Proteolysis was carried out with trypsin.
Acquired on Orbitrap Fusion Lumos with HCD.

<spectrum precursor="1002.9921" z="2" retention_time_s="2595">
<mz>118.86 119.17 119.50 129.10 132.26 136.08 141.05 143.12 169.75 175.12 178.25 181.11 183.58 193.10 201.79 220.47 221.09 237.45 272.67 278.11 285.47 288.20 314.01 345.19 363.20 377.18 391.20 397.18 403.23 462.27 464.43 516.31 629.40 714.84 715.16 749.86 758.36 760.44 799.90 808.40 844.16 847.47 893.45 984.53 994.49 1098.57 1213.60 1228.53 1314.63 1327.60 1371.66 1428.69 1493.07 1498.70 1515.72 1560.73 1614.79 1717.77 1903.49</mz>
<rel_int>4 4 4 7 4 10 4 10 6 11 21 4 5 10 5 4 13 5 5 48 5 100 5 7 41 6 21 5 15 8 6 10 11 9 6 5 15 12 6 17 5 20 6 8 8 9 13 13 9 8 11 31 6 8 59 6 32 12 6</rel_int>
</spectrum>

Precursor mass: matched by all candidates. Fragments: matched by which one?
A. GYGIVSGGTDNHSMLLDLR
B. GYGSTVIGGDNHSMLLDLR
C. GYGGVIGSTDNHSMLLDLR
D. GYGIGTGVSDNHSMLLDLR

A fits best. Per candidate, the matched b and y ions number 21 for A, 13 for B, 14 for C and 15 for D.

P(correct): 99%
Marked peaks: 136.08 immonium Y | 175.12 y1 | 193.10 a2 | 221.09 b2 | 278.11 b3 | 288.20 y2 | 363.20 a4 | 391.20 b4 | 403.23 y3 | 516.31 y4 | 629.40 y5 | 714.84 y13^2+ | 758.36 y14^2+ | 760.44 y6 | 847.47 y7 | 984.53 y8 | 1098.57 y9 | 1213.60 y10 | 1228.53 b13-NH3 | 1314.63 y11 | 1371.66 y12 | 1428.69 y13 | 1498.70 y14-NH3 | 1515.72 y14 | 1614.79 y15 | 1717.77 b17